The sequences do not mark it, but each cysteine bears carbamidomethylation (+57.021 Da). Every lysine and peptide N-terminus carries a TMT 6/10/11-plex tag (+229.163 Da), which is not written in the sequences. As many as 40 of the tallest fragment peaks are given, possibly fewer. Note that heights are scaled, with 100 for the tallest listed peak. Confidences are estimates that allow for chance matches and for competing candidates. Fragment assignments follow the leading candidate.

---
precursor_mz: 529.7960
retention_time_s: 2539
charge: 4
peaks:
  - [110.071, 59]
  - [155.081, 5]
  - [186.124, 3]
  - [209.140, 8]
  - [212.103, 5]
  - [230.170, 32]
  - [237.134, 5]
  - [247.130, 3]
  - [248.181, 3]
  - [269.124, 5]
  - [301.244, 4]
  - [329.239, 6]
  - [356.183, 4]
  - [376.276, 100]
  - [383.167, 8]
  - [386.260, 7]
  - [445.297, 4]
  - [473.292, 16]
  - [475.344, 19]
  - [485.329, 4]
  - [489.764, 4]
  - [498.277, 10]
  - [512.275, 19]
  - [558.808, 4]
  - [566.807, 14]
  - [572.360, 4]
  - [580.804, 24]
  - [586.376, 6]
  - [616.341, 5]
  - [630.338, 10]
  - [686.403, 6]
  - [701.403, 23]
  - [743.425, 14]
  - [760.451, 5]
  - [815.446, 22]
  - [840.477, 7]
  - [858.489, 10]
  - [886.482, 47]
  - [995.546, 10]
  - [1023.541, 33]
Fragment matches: y1 +K = 376.276, y2 +V = 475.344, y6 = 760.451, b1 +V = 329.239, b2 +G = 386.260, b3 +S = 473.292, b4 +L = 586.376, b5 +D = 701.403, b6 +N = 815.446, b7 +A = 886.482, b8 +H = 1023.541, b8++ = 512.275, b9++ +H = 580.804, b10++ +V = 630.338, y3-NH3 = 572.360, y5-NH3 = 686.403, y6-NH3 = 743.425, y7-NH3 = 840.477, a1 = 301.244, a3 = 445.297, a7 = 858.489, a8 = 995.546, PG internal = 155.081, HV-CO internal = 209.140, PGG internal = 212.103, HV internal = 237.134, PGGG internal = 269.124, PGGGN internal = 383.167, imm H = 110.071, whole tag = 230.170
Proposed sequence: VGSLDNAHHVPGGGNVK
Posterior probability: 99%
Monoisotopic mass: 2115.1591 Da
Mass error: -2.0 ppm
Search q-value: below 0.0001
Protein match: Microtubule-associated protein 2 (Map2, P20357)
Residues: 1741-1757
Protein's organism: Mus musculus

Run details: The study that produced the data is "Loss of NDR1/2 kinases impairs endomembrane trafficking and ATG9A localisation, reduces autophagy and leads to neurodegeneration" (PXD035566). The sample is from Mus musculus. Experimental condition: strain: C57BL/6J background; material: hippocampus; time: postnatal day 20; extract: total proteome (phospho-enrichment flow-through), high-pH reversed-phase fraction; tmt mix: 5 control and 5 Ndr1/2 double knockout hippocampi; fraction: high-pH fraction 4. Proteins were digested with trypsin. MS instrument: Orbitrap Eclipse | fragmentation: HCD.